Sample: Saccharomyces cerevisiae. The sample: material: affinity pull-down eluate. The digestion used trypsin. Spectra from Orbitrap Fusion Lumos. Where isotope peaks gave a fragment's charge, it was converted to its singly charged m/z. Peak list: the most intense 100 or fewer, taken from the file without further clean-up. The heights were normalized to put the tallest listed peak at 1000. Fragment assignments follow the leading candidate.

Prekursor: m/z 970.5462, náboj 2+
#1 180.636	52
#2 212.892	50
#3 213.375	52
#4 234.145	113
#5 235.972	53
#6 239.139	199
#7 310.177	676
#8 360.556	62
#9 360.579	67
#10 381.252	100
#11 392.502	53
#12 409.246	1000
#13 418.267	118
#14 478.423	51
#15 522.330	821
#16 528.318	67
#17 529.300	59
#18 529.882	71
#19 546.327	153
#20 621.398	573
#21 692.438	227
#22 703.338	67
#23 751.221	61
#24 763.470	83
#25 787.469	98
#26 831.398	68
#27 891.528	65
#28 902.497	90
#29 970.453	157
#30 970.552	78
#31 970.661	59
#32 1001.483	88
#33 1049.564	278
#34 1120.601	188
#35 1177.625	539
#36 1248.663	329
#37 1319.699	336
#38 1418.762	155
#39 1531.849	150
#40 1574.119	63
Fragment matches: 234.145 = y(2) | 418.267 = y(4) | 546.327 = y(5) | 787.469 = y(8) | 902.497 = y(9) | 1049.564 = y(10) | 1120.601 = y(11) | 1177.625 = y(12) | 1248.663 = y(13) | 1319.699 = y(14) | 1418.762 = y(15) | 1531.849 = y(16) | 239.139 = b(2) | 310.177 = b(3) | 409.246 = b(4) | 522.330 = b(5) | 621.398 = b(6) | 692.438 = b(7) | 763.470 = b(8) | 891.528 = b(10) | 528.318 = y(5)-H2O | 529.300 = y(5)-NH3 | 381.252 = a(4) | 970.552 = p²⁺
Peptide call: [Formyl]-LPAVLVAAGAFDAAVQALSK
Conf.: strong
Competing matches: nothing close
Modified residues: formylation on the N-terminus; Formula: C89H146N22O26; Theoretical neutral mass: 1939.0779 Da; Error: -0.0 ppm; Explained intensity: 86%; Bonds covered: 14 of 19; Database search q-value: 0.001; From protein: Coatomer subunit alpha (COP1, P53622); Species: Saccharomyces cerevisiae; Observed mass: 1939.078 Da; Order not fixed by the main ion series: L1-P2, A13-V15, A17-L18, S19-K20